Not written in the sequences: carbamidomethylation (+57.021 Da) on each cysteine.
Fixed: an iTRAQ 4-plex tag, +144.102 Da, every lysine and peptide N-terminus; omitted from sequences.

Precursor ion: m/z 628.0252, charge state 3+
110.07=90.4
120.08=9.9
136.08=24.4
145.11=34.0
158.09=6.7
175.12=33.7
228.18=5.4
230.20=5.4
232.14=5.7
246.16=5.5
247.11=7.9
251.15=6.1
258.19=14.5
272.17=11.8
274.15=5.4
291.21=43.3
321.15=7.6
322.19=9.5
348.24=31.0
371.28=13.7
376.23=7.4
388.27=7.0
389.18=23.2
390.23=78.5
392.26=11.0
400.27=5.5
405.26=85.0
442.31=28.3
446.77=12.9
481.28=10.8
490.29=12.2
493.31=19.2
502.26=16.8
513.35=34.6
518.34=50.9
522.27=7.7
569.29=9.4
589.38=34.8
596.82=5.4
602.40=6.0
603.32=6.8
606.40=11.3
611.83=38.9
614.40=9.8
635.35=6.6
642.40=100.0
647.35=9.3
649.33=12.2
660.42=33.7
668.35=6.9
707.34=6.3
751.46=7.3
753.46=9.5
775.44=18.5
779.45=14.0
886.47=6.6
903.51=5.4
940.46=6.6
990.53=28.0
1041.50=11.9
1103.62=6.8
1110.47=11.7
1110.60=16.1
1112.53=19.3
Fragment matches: y1 = 291.21, y2 = 348.24, y3 = 405.26, y4 = 518.34, y5 = 589.38, y6 = 660.42, y7 = 775.44, y8 = 903.51, y9 = 990.53, y10 = 1103.62, b1 = 258.19, b2 = 371.28, b3 = 442.31, b4 = 513.35, b5 = 642.40, b6 = 779.45, b6++ = 390.23, b7++ = 446.77, b8++ = 490.29, b10++ = 611.83, b11++ = 647.35, y8-NH3 = 886.47, b8-H2O++ = 481.28, b10-NH3++ = 603.32, a1 = 230.20, a5 = 614.40, a6 = 751.46, internal-HL = 251.15, imm H = 110.07, intact tag = 145.11
Best hit: ILAAEHLSQDAALGGK (almost certain)
Mods: only the fixed ones
Calculated mass: 1881.0563 Da
Precursor error: -1.4 ppm
Bonds covered: 15 of 15
Source protein: Sterol-4-alpha-carboxylate 3-dehydrogenase, decarboxylating (Nsdhl, Q9R1J0)
Position in protein: 237-252
Organism: Mus musculus
Cleavage: one end was not made by the enzyme
Order not shown by the fragments: none

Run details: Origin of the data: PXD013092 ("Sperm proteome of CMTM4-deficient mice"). The material is from Mus musculus. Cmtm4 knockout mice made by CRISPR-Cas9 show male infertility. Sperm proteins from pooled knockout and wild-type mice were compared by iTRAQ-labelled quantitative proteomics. Sample details: material: sperm; itraq mix: Cmtm4 knockout and wild type. The proteins had been digested by trypsin. Note that the instrument was Q Exactive.